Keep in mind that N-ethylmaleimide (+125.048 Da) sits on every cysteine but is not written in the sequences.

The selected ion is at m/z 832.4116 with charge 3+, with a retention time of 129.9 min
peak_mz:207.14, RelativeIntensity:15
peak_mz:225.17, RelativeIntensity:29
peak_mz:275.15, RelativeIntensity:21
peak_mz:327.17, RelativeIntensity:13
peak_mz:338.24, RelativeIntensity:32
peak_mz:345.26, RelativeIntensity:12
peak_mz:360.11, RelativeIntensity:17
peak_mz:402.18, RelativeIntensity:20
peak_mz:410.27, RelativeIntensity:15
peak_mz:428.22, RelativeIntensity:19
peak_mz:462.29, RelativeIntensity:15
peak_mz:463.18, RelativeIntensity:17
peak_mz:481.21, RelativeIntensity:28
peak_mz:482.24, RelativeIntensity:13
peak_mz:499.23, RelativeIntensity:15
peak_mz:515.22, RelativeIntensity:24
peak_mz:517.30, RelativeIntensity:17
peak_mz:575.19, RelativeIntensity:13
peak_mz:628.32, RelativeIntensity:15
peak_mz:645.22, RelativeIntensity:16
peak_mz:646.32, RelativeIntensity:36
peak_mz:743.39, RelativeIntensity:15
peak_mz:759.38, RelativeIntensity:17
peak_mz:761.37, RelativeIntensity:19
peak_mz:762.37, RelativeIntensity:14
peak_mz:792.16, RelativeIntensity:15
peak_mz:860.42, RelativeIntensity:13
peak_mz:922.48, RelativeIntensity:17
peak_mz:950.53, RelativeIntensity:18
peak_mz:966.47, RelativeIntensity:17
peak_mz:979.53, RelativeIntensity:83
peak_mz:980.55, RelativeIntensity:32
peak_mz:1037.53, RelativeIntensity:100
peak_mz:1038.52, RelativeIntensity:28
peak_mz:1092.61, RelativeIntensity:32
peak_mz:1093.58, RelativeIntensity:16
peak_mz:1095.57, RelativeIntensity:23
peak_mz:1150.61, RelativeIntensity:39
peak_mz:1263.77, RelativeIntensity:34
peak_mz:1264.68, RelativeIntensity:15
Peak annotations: 275.15 [y2]; 327.17 [b3]; 410.27 [b4-18]; 428.22 [b4]; 481.21 [b5-18]; 499.23 [b5]; 517.30 [y4]; 628.32 [b6-18 or y5-18]; 646.32 [y5 or b6]; 743.39 [b7-18]; 759.38 [y6]; 761.37 [b7]; 860.42 [b8]; 922.48 [y7]; 979.53 [y8]; 980.55 [y8 isotope]; 1092.61 [y9]; 1093.58 [y9 isotope]
Leading candidate: [+42.0106]-VGQTAFDVADEDILGYLEELQK (0.85)
Chemical formula: C111H171N25O40 | Calculated mass: 2494.2115 Da | Explained intensity: 45% | Residues the ladder does not order: V1-Q3, F6-D7, A9-I13, L17-E18, E19-L20, Q21-K22

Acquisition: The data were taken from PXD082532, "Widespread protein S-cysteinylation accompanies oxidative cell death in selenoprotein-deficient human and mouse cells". The study's record names Homo sapiens and Mus musculus. Sample conditions: extract: in-gel tryptic digest. Digestion of the proteins employed trypsin. Spectra from Orbitrap Fusion Lumos, fragmentation method HCD. The fragment scans are low resolution (about ±0.5 m/z).